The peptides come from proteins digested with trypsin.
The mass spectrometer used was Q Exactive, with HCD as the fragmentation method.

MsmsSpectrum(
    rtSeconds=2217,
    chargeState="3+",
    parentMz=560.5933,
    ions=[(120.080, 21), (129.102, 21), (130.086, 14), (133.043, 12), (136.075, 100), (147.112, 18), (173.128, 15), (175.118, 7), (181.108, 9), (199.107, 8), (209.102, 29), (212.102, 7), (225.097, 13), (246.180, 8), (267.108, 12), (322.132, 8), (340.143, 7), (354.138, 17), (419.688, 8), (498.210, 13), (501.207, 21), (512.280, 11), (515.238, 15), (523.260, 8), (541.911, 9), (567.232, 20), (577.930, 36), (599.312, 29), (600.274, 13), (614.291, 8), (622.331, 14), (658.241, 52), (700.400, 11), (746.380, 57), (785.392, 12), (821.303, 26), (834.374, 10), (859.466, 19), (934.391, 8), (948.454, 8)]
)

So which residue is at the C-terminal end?
The residue is lysine (K).

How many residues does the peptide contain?
14 residues long.

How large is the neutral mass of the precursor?
The expression (m/z − 1.00728) × 3 evaluates to 1678.758 Da.

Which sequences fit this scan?
HAMTGC[Carbamidomethyl]YLFSHEVK (near certain, 99%)

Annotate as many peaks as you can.
147.112 = y(1), 246.180 = y(2), 512.280 = y(4), 599.312 = y(5), 746.380 = y(6), 859.466 = y(7), 209.102 = b(2), 340.143 = b(3), 498.210 = b(5), 658.241 = b(6), 821.303 = b(7), 934.391 = b(8), 129.102 = y(1)-H2O, 130.086 = y(1)-NH3, 322.132 = b(3)-H2O, 181.108 = a(2), 225.097 = int SH, 267.108 = int HE, 354.138 = int SHE, 501.207 = int FSHE, 120.080 = imm F, 133.043 = imm C(cam), 136.075 = imm Y

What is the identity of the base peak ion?
m/z: 136.075 | Ion: imm Y | Description: the immonium ion of tyrosine

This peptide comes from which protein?
Dolichyl-phosphate-mannose--protein mannosyltransferase 1 (PMT1, P33775), residues 472 to 485.

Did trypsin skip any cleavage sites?
Zero.